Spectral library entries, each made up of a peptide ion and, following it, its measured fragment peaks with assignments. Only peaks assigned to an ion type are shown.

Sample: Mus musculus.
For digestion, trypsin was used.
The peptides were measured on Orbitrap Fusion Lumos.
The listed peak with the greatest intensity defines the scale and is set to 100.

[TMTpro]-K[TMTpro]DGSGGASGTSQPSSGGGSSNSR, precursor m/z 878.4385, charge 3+
175.118 9 (y1+) | 305.214 6 (intact tag) | 359.167 3 (y3-NH3+) | 426.775 13 (b2++)
455.286 3 (b3++) | 498.801 4 (b4++) | 550.257 3 (y5+) | 551.747 4 (y12-H2O++)
555.823 6 (b6++) | 607.279 4 (y6+) | 625.852 3 (b8-H2O++) | 634.857 4 (b8++)
663.368 9 (b9++) | 664.300 6 (y7+) | 704.886 3 (b10-H2O++) | 721.322 16 (y8+)
748.404 6 (b11-H2O++) | 757.408 7 (b11++) | 808.353 19 (y9+) | 812.431 9 (b12-H2O++)
821.438 11 (b12++) | 852.542 5 (b2+) | 895.385 18 (y10+) | 974.427 8 (y11-H2O+)
975.411 11 (y11-NH3+) | 992.437 100 (y11+) | 1103.469 7 (y12-NH3+) | 1120.495 8 (y12+)
1207.528 15 (y13+) | 1308.574 5 (y14+) | 1365.597 9 (y15+) | 1452.626 8 (y16+)
1637.708 4 (y19+) | 1781.759 22 (y21+) | 1896.786 5 (y22+)
Confidence: near certain

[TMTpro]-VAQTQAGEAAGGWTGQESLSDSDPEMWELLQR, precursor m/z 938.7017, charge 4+
159.091 14 (immonium W) | 175.118 12 (y1+) | 187.071 6 (int(GE)) | 199.107 5 (int(PE-CO))
200.102 7 (int(AQ)) | 203.066 4 (int(SD)) | 212.102 6 (int(QT-H2O)) | 227.102 8 (int(PE))
230.113 8 (int(QT)) | 258.107 17 (int(QE)) | 286.150 5 (y2-NH3+) | 303.177 12 (y2+)
305.214 11 (intact tag) | 376.287 6 (a1+) | 386.167 8 (int(QAGE)) | 404.282 32 (b1+)
416.261 10 (y3+) | 475.320 25 (b2+) | 529.345 19 (y4+) | 603.378 46 (b3+)
658.388 17 (y5+) | 686.415 29 (b4-H2O+) | 704.425 10 (b4+) | 814.473 20 (b5-H2O+)
832.483 32 (b5+) | 844.466 22 (y6+) | 903.520 41 (b6+) | 960.541 9 (b7+)
975.506 19 (y7+) | 1089.585 18 (b8+) | 1160.618 5 (b9+) | 1201.601 100 (y9+)
1231.654 5 (b10+) | 1316.634 14 (y10+) | 1345.701 7 (b12+) | 1403.660 9 (y11+)
1518.689 8 (y12+) | 1605.719 20 (y13+)
Confidence: near certain

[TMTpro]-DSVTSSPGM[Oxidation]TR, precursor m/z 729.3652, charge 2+
158.092 13 (y1-NH3+) | 175.118 71 (y1+) | 259.139 20 (y2-NH3+) | 276.165 17 (y2+)
305.213 10 (intact tag) | 420.240 24 (b1+) | 507.272 18 (b2+) | 513.277 26 (y5-CH4SO+)
578.346 13 (a3+) | 600.308 10 (y6-CH4SO+) | 606.340 20 (b3+) | 687.342 10 (y7-CH4SO+)
697.364 100 (precursor-CH4SO++) | 707.389 13 (b4+) | 776.407 8 (b5-H2O+) | 788.388 15 (y8-CH4SO+)
794.420 11 (b5+) | 853.456 10 (a6+) | 863.441 13 (b6-H2O+) | 881.451 18 (b6+)
974.488 90 (y10-CH4SO+) | 1164.557 10 (b9-H2O+)
Confidence: near certain